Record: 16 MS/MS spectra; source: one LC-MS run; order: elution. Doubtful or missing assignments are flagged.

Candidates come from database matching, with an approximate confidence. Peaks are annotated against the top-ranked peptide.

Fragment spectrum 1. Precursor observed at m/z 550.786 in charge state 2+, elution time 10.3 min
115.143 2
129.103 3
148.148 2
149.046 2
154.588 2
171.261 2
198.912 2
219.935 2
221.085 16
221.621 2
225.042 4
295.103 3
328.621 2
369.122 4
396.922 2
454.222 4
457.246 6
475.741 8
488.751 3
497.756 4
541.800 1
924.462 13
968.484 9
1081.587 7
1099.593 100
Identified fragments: none
Suggested sequence: no reliable match

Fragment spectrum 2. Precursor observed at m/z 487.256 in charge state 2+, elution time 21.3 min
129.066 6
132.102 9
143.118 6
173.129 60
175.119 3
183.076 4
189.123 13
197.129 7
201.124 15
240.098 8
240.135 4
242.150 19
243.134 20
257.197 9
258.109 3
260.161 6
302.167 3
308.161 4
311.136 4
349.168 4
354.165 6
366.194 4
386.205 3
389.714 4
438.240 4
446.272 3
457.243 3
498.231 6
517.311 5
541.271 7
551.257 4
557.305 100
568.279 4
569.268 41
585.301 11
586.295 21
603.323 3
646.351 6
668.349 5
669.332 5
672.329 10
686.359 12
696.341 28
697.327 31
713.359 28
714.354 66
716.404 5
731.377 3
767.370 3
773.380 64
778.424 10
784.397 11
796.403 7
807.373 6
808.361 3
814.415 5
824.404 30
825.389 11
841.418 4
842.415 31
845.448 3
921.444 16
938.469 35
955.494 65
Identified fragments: y1 at 132.10; y2 at 260.16; y6 at 716.40; y7 at 845.45; b2 at 258.11; b5 at 586.30; b6 at 714.35; b7 at 842.42; y2-H2O at 242.15; y2-NH3 at 243.13; b2-H2O at 240.10; b4-NH3 at 498.23; b5-H2O at 568.28; b5-NH3 at 569.27; b6-H2O at 696.34; b6-NH3 at 697.33; b6-NH3^2 at 349.17; b7-H2O at 824.40; b7-NH3 at 825.39; a6 at 686.36; a7 at 814.42
Suggested sequence: QERTAQQL, probability 95%
Matched intensity: 39% | Bond coverage: 5 of 7 | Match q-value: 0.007 | Taxon: Homo sapiens

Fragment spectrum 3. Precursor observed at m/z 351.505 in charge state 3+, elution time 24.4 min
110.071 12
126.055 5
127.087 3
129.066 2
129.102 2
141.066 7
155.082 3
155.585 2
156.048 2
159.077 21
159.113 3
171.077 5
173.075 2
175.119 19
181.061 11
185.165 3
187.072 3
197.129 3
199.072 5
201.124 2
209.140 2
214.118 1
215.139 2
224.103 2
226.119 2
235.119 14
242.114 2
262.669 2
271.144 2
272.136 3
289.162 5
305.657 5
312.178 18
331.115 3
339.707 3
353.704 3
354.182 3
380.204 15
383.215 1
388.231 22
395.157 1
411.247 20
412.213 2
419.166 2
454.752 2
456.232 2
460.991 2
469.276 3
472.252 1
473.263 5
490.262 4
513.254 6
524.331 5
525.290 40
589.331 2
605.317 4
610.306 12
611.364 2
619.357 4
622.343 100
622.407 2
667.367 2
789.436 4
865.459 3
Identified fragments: y1 at 175.12; y2 at 312.18; y4 at 456.23; y5 at 513.25; y6 at 610.31; y6^2 at 305.66; y7^2 at 354.18; a2 at 215.14; Imm-H at 110.07
Suggested sequence: ELCPPGGSHR, probability 90%
Matched intensity: 17% | Bond coverage: 6 of 9 | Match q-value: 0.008 | Taxon: Homo sapiens
Another precursor seems to contribute: DAGSVPHVNR [z=3] - b2 at 187.07; y2 at 289.16; y3 at 388.23; y4 at 525.29; y5 at 622.34; y8 at 865.46

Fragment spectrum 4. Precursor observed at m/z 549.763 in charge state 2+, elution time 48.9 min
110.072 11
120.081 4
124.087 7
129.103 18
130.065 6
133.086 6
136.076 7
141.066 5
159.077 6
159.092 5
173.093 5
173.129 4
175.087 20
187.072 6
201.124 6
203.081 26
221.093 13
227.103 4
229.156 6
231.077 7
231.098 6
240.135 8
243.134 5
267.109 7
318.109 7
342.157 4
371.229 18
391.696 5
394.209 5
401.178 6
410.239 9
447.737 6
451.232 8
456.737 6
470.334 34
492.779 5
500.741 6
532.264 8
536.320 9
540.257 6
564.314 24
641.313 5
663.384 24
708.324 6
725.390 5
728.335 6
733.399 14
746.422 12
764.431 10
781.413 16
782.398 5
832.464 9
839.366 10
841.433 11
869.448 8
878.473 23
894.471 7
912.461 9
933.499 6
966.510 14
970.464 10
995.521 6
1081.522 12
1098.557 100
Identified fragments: y6 at 781.41; y7 at 912.46; y7^2 at 456.74; b2 at 187.07; b3 at 318.11; b6 at 708.32; b7 at 839.37; y2-NH3 at 243.13; a2 at 159.08; Imm-H at 110.07
Suggested sequence: GEMPRHMQL, probability 65%

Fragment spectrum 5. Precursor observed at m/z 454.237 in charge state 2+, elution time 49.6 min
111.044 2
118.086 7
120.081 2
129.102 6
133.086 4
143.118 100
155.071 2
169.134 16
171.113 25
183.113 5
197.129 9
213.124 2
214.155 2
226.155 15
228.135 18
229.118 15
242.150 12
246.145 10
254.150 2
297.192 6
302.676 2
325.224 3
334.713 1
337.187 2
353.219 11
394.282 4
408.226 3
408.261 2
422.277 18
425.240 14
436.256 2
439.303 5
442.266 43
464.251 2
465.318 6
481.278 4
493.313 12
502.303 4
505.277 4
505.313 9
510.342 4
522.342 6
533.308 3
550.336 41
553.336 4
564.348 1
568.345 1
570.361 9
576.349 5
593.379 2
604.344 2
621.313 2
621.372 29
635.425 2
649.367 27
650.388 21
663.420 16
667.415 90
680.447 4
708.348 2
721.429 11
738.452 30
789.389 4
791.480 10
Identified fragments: none
Suggested sequence: unknown
Some peaks fit a peptide that may have been co-isolated: GLAPKPVQV [z=2] - y1 at 118.09; b2 at 171.11; b3 at 242.15; y2 at 246.15; y4 at 442.27; b6 at 564.35; y5 at 570.36; b7 at 663.42; y6 at 667.42; y7 at 738.45; b8 at 791.48

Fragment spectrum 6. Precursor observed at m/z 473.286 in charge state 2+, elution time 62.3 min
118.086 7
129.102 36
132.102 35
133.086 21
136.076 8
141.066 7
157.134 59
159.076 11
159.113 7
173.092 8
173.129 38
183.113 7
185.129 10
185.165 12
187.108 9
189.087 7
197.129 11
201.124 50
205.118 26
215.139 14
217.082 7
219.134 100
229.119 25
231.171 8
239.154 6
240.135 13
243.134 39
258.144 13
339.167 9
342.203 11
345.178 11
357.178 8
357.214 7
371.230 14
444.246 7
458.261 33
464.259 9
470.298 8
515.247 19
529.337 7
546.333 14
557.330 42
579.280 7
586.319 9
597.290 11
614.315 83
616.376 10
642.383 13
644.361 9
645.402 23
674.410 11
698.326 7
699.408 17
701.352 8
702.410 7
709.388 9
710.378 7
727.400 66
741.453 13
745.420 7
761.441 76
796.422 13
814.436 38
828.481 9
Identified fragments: none
Suggested sequence: no confident match

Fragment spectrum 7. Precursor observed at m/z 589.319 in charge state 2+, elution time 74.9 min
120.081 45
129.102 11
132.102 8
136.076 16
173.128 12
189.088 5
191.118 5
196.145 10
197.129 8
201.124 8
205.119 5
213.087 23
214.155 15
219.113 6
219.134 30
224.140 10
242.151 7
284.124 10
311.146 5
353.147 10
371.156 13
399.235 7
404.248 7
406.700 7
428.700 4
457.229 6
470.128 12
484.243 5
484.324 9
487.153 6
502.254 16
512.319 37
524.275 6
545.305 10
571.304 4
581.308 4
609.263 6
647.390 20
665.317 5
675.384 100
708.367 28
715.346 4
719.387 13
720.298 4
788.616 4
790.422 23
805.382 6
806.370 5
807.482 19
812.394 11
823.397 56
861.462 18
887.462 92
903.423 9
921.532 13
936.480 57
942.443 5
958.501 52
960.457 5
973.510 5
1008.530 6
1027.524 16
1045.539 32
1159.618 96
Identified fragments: none
Suggested sequence: no confident match

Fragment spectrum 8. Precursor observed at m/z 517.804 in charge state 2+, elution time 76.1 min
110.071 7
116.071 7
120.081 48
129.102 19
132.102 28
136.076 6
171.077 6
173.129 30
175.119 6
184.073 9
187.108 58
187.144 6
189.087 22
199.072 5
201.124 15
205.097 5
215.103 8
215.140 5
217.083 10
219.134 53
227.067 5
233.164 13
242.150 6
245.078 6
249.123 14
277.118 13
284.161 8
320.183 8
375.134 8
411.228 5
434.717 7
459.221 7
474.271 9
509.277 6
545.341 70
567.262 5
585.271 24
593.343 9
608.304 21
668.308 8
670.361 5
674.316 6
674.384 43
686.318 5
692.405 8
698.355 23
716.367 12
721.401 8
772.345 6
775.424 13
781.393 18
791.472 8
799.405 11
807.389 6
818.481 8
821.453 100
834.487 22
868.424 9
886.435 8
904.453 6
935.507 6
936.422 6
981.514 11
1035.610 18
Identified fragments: none
Suggested sequence: no peptide assigned

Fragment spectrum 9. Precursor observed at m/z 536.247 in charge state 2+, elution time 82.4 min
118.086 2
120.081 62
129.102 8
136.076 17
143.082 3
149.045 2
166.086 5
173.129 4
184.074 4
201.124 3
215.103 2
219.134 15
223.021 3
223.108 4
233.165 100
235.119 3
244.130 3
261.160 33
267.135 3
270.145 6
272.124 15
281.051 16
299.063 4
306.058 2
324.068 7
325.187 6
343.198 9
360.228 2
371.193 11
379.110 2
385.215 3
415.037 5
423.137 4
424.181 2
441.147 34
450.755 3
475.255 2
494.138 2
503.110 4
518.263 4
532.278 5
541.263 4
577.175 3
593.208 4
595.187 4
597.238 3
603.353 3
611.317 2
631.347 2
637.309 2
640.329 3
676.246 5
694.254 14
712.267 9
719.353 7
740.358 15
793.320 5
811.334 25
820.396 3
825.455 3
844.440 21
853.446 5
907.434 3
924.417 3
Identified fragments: none
Suggested sequence: unknown

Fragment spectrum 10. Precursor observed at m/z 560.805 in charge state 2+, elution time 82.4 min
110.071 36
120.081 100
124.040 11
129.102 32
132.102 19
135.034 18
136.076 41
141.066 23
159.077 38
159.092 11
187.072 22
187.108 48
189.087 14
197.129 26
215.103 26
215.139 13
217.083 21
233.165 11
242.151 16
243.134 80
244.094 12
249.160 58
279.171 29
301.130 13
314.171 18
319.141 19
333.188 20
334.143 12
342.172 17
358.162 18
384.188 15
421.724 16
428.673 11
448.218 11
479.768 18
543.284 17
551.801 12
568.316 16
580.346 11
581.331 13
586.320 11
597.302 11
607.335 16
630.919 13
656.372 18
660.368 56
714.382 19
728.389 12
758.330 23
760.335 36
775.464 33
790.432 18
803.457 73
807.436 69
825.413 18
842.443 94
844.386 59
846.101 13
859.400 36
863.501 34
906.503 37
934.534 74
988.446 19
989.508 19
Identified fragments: y1 at 132.10; y2 at 279.17; y7 at 863.50; y8 at 934.53; b2 at 187.07; b6 at 586.32; b7 at 714.38; b8 at 842.44; b8^2 at 421.72; b9 at 989.51; b6-H2O at 568.32; b8-NH3 at 825.41; a2 at 159.08; p-H2O^2 at 551.80; Imm-F at 120.08
Suggested sequence: GEASKLQQFL, probability 95%
Matched intensity: 29% | Bond coverage: 6 of 9 | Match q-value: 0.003 | Taxon: Homo sapiens

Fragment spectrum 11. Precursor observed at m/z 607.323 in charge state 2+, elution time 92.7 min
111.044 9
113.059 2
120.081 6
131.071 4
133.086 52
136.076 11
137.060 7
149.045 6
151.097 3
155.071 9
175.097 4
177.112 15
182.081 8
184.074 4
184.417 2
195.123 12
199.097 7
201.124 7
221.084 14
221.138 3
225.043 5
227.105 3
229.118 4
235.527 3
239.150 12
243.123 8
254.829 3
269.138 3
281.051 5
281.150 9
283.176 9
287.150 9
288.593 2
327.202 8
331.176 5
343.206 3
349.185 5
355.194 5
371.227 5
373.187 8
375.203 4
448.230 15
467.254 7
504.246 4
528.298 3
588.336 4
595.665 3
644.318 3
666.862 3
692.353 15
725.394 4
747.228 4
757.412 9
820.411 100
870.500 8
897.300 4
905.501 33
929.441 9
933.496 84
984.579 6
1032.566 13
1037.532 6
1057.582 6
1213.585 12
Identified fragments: y1 at 182.08; y2 at 281.15; b3 at 448.23; b5 at 692.35; b6 at 820.41; b7 at 933.50; b7^2 at 467.25; b8 at 1032.57; a7 at 905.50; int. PFQ at 373.19; Imm-F at 120.08; Imm-Y at 136.08
Suggested sequence: RQYPFQIVY, probability 85%
Matched intensity: 47% | Bond coverage: 5 of 8 | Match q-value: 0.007 | Taxon: Homo sapiens

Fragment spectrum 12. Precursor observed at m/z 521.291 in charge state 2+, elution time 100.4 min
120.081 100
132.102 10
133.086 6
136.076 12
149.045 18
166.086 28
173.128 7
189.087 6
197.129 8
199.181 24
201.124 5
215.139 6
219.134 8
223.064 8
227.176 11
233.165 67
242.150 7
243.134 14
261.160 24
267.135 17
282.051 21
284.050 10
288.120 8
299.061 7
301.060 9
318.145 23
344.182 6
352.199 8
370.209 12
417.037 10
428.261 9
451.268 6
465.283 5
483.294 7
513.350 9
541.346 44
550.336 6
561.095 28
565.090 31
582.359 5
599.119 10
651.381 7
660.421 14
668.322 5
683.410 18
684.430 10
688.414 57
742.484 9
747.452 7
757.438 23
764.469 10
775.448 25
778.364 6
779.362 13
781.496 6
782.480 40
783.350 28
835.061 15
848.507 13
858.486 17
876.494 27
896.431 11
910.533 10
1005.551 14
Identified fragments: y1 at 166.09; y2 at 267.14; b4 at 428.26; b5 at 541.35; b6 at 688.41; b7 at 775.45; b8 at 876.49; b7-H2O at 757.44; b8-H2O at 858.49; a5 at 513.35; a6 at 660.42; a7 at 747.45; Imm-F at 120.08
Suggested sequence: RISAIFSTF, probability 90%
Matched intensity: 36% | Bond coverage: 5 of 8 | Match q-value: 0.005 | Taxon: Homo sapiens

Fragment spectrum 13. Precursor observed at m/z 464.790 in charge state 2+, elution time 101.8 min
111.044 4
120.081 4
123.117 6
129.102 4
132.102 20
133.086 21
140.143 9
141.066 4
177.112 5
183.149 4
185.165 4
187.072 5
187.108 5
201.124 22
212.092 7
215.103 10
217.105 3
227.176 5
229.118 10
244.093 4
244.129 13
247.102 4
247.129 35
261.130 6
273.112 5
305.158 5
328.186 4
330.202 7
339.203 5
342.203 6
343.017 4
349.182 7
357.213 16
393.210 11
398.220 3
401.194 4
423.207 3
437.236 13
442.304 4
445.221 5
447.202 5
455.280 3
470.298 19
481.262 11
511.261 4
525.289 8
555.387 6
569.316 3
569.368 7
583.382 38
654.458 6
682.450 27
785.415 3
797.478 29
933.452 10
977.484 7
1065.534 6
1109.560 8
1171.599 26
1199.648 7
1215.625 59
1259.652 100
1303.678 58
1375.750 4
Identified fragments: y1 at 132.10; y2 at 247.13; b2 at 244.13; b3 at 357.21; b4 at 470.30; b5 at 583.38; b6 at 682.45; b7 at 797.48; y2-H2O at 229.12; y3-H2O at 328.19; b3-H2O at 339.20; a4 at 442.30; a5 at 555.39; a6 at 654.46; int. DIL at 342.20
Suggested sequence: KDILLVDL, probability 95%
Matched intensity: 31% | Bond coverage: 6 of 7 | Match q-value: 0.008 | Taxon: Homo sapiens

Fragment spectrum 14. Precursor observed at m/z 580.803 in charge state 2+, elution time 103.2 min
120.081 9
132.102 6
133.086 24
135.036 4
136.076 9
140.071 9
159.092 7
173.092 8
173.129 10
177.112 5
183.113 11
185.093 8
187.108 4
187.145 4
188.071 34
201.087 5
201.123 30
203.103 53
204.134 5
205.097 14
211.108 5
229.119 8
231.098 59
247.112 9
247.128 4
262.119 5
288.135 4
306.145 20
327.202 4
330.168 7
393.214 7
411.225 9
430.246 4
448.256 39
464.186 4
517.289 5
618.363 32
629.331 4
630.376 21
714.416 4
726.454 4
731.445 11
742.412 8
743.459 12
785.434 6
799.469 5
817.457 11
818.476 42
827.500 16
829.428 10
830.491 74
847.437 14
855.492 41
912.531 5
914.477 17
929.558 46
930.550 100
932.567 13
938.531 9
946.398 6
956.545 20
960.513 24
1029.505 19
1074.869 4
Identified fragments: y1 at 132.10; y2 at 247.13; y7 at 847.44; y8 at 960.51; b2 at 201.09; b7 at 785.43; b8 at 914.48; b9 at 1029.51; y2-H2O at 229.12; y7-H2O at 829.43; a2 at 173.09
Suggested sequence: AEIARLMEDL, probability 85%
Matched intensity: 12% | Bond coverage: 5 of 9 | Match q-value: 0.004 | Taxon: Homo sapiens
Another precursor seems to contribute: TEVSLLRVGW [z=2] - y1 at 205.10; b2 at 231.10; y2 at 262.12; b3 at 330.17; y4 at 517.29; y5 at 630.38; y6 at 743.46; b7 at 799.47; y7 at 830.49; y8 at 929.56

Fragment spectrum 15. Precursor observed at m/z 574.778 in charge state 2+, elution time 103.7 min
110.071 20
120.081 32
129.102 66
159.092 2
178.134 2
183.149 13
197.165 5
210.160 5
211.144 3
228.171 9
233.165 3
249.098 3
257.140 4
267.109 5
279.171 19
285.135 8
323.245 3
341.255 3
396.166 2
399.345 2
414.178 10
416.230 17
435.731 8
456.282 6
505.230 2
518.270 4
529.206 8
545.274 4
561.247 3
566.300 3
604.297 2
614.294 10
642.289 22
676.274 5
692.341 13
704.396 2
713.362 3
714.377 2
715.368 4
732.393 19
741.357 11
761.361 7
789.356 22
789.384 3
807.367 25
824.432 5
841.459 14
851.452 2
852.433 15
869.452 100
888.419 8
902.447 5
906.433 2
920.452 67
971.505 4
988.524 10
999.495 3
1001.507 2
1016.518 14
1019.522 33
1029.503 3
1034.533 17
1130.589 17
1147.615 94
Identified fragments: none
Suggested sequence: not identified
Some peaks fit a peptide that may have been co-isolated: KVLDFEHFL [z=2] - b2 at 228.17; y2 at 279.17; b3 at 341.26; y3 at 416.23; b4 at 456.28; y4 at 545.27; y5 at 692.34; b6 at 732.39; y6 at 807.37; b7 at 869.45; y7 at 920.45; b8 at 1016.52; y8 at 1019.52

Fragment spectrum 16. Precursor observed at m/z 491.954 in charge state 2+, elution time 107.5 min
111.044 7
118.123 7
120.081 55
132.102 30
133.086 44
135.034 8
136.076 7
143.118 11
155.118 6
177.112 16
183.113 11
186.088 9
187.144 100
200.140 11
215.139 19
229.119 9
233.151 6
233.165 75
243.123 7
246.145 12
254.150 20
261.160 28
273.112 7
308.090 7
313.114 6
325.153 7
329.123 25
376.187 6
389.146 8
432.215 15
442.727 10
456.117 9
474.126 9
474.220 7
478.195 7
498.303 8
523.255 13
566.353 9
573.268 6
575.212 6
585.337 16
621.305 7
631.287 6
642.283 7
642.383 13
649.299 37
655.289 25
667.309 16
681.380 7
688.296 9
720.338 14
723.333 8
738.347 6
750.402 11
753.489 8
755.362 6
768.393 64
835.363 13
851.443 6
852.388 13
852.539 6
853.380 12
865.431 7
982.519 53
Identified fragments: none
Suggested sequence: none found

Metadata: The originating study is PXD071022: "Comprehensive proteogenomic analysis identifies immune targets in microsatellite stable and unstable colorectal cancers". The sample analysed here came from Homo sapiens. Sample details: material: primary tumor tissue (colon); clinical group: colorectal adenocarcinoma; extract: HLA class I peptides (W6/32 immunoprecipitation). Take into account that no protease digestion was applied to these peptides. Note that the instrument was Orbitrap Ascend.